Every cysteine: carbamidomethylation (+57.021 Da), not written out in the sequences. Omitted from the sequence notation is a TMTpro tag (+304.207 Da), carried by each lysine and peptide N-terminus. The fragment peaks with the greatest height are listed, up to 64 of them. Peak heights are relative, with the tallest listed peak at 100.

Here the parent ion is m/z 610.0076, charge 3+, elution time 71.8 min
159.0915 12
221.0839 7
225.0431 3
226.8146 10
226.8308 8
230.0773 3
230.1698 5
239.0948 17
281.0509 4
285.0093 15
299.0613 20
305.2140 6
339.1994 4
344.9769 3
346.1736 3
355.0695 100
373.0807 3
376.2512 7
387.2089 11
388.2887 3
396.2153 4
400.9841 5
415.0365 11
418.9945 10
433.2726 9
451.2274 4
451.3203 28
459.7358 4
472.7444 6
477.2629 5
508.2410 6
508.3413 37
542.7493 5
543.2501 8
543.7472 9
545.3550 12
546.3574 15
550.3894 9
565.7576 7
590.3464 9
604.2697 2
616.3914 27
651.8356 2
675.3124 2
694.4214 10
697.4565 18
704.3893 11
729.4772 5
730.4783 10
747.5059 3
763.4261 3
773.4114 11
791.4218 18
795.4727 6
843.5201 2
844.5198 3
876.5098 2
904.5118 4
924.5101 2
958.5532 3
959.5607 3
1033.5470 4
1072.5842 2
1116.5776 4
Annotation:
- y1, 451.3203
- y2, 508.3413
- y3, 694.4214
- y4, 795.4727
- y5, 924.5101
- b2, 477.2629
- b3, 590.3464
- b4, 704.3893
- b5, 791.4218
- b6, 904.5118
- b7, 1033.5470
- y3-NH3^2+, 339.1994
- b5-H2O, 773.4114
- b8-H2O, 1116.5776
- a5, 763.4261
- a6, 876.5098
- Imm-W, 159.0915
- cleaved tag, 305.2140
Top candidate: GS(fo)INSLETWGK
Probability: 90%
Modifications: formylation on S2
Formula: C69[13C]14H132N16[15N]4O25
Precursor error: -0.8 ppm
Share of listed intensity explained: 29%
Bonds covered: 9 of 10
Order not shown by the fragments: G1-S2

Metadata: Digestion protease: trypsin. Tandem mass spectra were obtained on Orbitrap Fusion Lumos.